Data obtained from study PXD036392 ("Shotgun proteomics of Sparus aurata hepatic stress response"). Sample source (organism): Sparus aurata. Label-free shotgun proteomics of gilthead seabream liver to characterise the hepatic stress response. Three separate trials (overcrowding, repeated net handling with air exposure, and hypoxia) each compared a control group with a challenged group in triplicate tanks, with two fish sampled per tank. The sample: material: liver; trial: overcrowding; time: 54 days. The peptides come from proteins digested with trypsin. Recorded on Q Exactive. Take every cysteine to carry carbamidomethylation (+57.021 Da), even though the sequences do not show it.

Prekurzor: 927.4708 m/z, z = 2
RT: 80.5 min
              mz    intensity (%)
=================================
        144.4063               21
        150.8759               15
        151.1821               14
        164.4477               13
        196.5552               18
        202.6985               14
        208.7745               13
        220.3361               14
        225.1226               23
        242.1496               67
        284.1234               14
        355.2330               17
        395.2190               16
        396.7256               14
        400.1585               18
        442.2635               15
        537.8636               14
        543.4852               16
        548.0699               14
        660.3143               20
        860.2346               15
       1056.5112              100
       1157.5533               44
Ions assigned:
225.12 → b(2)-17
242.15 → b(2)
355.23 → b(3)
660.31 → y(5)
1056.51 → y(9)
1157.55 → y(10)
Top hit: IQLENVTPGLEHNFDK
Probability correct: 90%
Theoretical neutral mass: 1852.9319 Da; Matched intensity: 51%; From protein: Metalloendopeptidase (LOC115586111, A0A671X9Q6); Position in protein: 180-195; Precursor neutral mass: 1852.927 Da